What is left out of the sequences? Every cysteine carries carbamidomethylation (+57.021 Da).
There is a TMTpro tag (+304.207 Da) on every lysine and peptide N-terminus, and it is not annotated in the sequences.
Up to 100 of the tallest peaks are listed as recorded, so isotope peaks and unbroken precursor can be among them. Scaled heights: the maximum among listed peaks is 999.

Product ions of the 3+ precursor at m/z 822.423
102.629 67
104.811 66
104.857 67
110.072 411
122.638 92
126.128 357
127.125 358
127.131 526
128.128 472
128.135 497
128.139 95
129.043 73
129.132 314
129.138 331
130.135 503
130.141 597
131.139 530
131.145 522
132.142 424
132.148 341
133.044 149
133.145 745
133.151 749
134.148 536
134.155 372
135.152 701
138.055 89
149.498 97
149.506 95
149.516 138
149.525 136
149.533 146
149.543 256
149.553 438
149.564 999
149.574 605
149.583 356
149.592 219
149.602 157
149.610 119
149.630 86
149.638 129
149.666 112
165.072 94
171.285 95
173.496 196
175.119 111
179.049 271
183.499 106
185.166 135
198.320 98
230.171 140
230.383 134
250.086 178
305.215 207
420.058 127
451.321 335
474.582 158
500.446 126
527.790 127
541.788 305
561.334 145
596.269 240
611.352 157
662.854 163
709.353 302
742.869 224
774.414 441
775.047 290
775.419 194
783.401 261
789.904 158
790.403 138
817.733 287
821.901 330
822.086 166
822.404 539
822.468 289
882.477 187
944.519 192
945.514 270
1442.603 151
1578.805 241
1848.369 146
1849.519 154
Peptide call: QQQQQHIECVVCGDK
Estimated confidence: very high
Modified residues: only the fixed ones; Backbone bonds with an ion: 8 of 14; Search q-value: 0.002; Taxon: Mus musculus
Assignments:
  133.151 tag reporter
  133.145 tag reporter
  135.152 tag reporter
  130.141 tag reporter
  134.148 tag reporter
  131.139 tag reporter
  127.131 tag reporter
  131.145 tag reporter
  130.135 tag reporter
  128.135 tag reporter
  128.128 tag reporter
  132.142 tag reporter
  110.072 imm(H)
  134.155 tag reporter
  127.125 tag reporter
  126.128 tag reporter
  132.148 tag reporter
  451.321 y1
  129.138 tag reporter
  129.132 tag reporter
  541.788 b6²⁺
  945.514 b5
  783.401 y4
  742.869 b9²⁺
  305.215 tag ion
  882.477 y5
  662.854 b8²⁺
  133.044 imm(C(cam))
  561.334 b2
  128.139 tag reporter

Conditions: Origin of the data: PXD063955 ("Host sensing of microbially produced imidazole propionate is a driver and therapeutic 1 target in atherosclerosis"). Species of origin: Mus musculus. Proteins were digested with trypsin. Acquired on Orbitrap Fusion with HCD.